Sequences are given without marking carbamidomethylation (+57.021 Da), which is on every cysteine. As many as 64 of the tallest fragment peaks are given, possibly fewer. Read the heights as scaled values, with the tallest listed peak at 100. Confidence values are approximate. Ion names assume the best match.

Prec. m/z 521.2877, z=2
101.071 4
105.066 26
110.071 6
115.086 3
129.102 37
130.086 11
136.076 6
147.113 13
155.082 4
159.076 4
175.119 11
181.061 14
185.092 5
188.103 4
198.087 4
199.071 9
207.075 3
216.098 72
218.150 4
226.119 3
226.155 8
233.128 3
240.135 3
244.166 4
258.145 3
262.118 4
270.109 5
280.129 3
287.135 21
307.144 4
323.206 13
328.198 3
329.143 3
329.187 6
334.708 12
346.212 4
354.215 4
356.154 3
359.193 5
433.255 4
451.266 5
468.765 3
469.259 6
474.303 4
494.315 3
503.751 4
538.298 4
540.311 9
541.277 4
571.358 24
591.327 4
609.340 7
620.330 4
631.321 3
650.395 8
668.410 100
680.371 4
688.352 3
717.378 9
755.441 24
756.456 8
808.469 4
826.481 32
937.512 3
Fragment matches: 147.113 is y1, 218.150 is y2, 346.212 is y3, 474.303 is y4, 571.358 is y5, 668.410 is y6, 334.708 is y6^2+, 755.441 is y7, 826.481 is y8, 216.098 is b2, 287.135 is b3, 129.102 is y1-H2O, 130.086 is y1-NH3, 328.198 is y3-H2O, 808.469 is y8-H2O, 937.512 is y9-NH3, 468.765 is y9-H2O^2+, 469.259 is y9-NH3^2+, 198.087 is b2-H2O, 199.071 is b2-NH3, 270.109 is b3-NH3, 356.154 is b4-H2O, 188.103 is a2, 159.076 is internal AS, 185.092 is internal SP, 226.155 is internal PK, 323.206 is internal PPK, 354.215 is internal PKQ, 451.266 is internal PPKQ, 101.071 is Q immonium
Possible sequences:
#1 SQASPPKQAK 99%
Chemical formula: C44H76N14O15
Monoisotopic mass: 1040.5615 Da
Error: -0.6 ppm
Explained intensity: 70%

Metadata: Recorded for this sample: run type: standard. The fragmentation method was HCD. The sample consists of synthetic peptides.